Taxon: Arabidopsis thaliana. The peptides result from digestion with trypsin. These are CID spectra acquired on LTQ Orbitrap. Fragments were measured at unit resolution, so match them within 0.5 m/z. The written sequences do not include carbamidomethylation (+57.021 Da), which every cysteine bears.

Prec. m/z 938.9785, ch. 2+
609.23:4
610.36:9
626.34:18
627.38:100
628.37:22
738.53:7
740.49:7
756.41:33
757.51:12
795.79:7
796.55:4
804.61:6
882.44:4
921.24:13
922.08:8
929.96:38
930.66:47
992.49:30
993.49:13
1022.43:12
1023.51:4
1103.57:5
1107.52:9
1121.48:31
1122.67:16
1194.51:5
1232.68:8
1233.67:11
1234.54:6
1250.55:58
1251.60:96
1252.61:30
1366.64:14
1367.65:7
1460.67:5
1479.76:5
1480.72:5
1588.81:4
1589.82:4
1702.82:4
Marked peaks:
- 627.38: y5
- 756.41: y6 +E
- 992.49: y8 +HV
- 1107.52: y9 +D
- 1194.51: y10 +S
- 1251.60: y11 +G
- 1366.64: y12 +D
- 1479.76: y13 +L
- 740.49: y13++
- 804.61: y14++ +Q
- 882.44: y16++ +GV
- 626.34: b6
- 1022.43: b10
- 1121.48: b11 +V
- 1250.55: b12 +E
- 1460.67: b14 +PL
- 1588.81: b15 +Q
- 1702.82: b16 +N
- 610.36: y5-NH3
- 1103.57: b11-H2O
- 1232.68: b12-H2O
- 1233.67: y11-H2O or b12-NH3
- 929.96: parent-H2O++
- 628.37: y5 iso1
- 757.51: y6 iso1
- 993.49: y8 iso1
- 1023.51: b10 iso1
- 1122.67: b11 iso1
- 1252.61: y11 iso1
- 1367.65: y12 iso1
- 1480.72: y13 iso1
Proposed sequence: IGVQLDGSDHVEPLQNR (confident, 99%)
PTMs: none
Chemical formula: C79H129N25O28
Monoisotopic mass: 1875.9439 Da
Precursor error: -0.8 ppm
Explained intensity: 86%
Bond coverage: 14 of 16
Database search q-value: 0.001
Peptide ends: one end was not made by the enzyme
Order not shown by the fragments: G2-V3, P13-L14